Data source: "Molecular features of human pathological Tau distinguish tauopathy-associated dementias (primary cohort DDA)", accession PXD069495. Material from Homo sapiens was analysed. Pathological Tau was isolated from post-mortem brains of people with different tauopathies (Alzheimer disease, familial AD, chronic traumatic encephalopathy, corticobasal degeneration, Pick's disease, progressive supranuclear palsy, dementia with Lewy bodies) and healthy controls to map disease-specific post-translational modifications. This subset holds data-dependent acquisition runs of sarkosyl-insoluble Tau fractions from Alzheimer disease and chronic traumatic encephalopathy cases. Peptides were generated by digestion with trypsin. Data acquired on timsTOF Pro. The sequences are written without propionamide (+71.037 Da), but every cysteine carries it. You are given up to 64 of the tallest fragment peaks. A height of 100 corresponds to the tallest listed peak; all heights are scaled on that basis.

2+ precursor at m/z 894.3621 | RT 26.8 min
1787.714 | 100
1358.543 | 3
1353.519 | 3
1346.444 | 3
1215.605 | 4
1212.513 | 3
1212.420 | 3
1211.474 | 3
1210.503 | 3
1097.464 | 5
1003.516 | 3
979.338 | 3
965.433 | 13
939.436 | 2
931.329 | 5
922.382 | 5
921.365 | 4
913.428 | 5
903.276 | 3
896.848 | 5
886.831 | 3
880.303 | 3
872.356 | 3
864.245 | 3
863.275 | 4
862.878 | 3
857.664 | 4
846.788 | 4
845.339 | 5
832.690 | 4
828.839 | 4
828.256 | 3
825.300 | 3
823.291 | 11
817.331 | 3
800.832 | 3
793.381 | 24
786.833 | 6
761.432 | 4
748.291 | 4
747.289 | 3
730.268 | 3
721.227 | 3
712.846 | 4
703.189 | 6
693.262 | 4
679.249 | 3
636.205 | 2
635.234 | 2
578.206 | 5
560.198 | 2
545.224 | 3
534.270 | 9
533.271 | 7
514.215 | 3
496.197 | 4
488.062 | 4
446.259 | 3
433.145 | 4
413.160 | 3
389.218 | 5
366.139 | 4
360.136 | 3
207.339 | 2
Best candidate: MGGGGAM[+15.9949]NMGDPYGSGGQK
Certainty: probable, 90%
Other possibilities: none close
Formula: C70H110N22O27S3 | Calculated monoisotopic mass: 1786.7073 Da | Error: +1.3 ppm | Intensity explained: 51% | Bond coverage: 8 of 18 | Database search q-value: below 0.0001 | From protein: Splicing factor, proline- and glutamine-rich (SFPQ, P23246) | Protein positions: 612-630 | Organism: Homo sapiens
Fragment annotation: 360.136 -> b5; 389.218 -> y4; 413.160 -> b6-H2O; 533.271 -> y6; 560.198 -> b7-H2O; 578.206 -> b7; 793.381 -> y8; 823.291 -> b9; 828.839 -> y18 2+; 863.275 -> b10-NH3; 880.303 -> b10; 965.433 -> y10; 1210.503 -> y12; 1787.714 -> prec